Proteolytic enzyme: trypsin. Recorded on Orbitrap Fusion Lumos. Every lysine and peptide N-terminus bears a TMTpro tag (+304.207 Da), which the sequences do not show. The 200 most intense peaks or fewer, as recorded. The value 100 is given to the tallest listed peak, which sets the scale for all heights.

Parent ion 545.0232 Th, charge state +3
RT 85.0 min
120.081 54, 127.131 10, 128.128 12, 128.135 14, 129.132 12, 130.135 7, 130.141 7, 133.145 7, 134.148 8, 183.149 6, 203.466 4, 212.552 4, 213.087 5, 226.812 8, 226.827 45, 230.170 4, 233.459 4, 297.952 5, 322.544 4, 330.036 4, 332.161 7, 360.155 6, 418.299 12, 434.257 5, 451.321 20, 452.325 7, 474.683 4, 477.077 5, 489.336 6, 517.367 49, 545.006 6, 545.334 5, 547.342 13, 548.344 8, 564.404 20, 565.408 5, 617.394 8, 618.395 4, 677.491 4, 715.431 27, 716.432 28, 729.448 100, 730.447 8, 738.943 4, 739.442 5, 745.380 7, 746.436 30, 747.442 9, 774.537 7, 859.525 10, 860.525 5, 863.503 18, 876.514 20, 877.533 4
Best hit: ALAGELPLLK
P(correct): 0.98
Elemental formula: C64[13C]14H135N13[15N]4O19; Theoretical neutral mass: 1632.0471 Da; Precursor error: +0.4 ppm; Bond coverage: 7 of 9; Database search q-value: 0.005; Neutral mass: 1632.048 Da
Fragment assignments: reporter (127.13); reporter (128.13); reporter (128.14); reporter (129.13); reporter (130.14); reporter (130.14); reporter (133.15); reporter (134.15); y1 (451.32); y1+i (452.33); b2 (489.34); y2 (564.40); y2+i (565.41); b4 (617.39); b4+i (618.40); y3 (677.49); b5 (746.44); b5+i (747.44); y4 (774.54); b6 (859.53); b6+i (860.53)